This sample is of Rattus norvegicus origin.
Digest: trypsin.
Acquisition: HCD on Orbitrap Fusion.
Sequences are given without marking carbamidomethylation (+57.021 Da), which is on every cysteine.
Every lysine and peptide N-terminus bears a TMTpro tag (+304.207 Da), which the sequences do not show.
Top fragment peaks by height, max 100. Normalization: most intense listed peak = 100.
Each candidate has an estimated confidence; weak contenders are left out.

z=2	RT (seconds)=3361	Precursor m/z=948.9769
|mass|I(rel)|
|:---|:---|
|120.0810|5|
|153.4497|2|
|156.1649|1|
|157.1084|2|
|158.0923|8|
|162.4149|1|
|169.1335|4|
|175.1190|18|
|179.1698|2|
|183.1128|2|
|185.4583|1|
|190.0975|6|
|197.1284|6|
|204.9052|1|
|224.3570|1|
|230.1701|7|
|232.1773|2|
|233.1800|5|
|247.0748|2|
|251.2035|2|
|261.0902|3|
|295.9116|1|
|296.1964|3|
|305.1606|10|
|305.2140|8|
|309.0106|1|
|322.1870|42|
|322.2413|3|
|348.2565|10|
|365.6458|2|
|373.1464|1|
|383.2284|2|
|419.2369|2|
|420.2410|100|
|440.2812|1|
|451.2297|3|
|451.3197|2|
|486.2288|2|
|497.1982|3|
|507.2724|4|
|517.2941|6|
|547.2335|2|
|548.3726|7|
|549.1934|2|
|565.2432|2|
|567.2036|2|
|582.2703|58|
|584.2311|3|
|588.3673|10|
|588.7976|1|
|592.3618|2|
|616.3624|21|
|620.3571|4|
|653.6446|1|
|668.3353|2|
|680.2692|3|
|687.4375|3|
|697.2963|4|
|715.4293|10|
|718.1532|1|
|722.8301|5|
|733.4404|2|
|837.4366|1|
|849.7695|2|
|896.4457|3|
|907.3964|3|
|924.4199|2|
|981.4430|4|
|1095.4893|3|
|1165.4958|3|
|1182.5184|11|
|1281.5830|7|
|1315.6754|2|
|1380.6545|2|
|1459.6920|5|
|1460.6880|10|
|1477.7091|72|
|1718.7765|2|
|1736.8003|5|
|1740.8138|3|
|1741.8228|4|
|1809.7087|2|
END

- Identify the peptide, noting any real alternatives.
  DPVVSNGNLDMEFR
Confidence: very strong, 99%

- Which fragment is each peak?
  F immonium	120.0810
y_1-H2O	157.1084
y_1-NH3	158.0923
internal PV-CO	169.1335
y_1	175.1190
internal PV	197.1284
internal DM	247.0748
internal ME	261.0902
internal PVV	296.1964
y_2-NH3	305.1606
whole tag	305.2140
y_2	322.1870
internal SNGN	373.1464
internal PVVS	383.2284
b_1	420.2410
y_3	451.2297
b_2	517.2941
y_4-NH3	565.2432
y_4	582.2703
a_3	588.3673
b_3	616.3624
y_5-NH3	680.2692
a_4	687.4375
y_5	697.2963
b_4	715.4293
y_7-NH3	907.3964
y_7	924.4199
y_8	981.4430
y_9	1095.4893
y_10-NH3	1165.4958
y_10	1182.5184
y_11	1281.5830
b_10	1315.6754
y_12	1380.6545
y_13-H2O	1459.6920
y_13-NH3	1460.6880
y_13	1477.7091

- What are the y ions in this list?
  y1, y2, y3, y4, y5, y7, y8, y9, y10, y11, y12 and y13.

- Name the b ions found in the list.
  b1, b2, b3, b4 and b10.

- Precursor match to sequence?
  Calculation gives m/z 948.9759, hence an error of +1.1 ppm.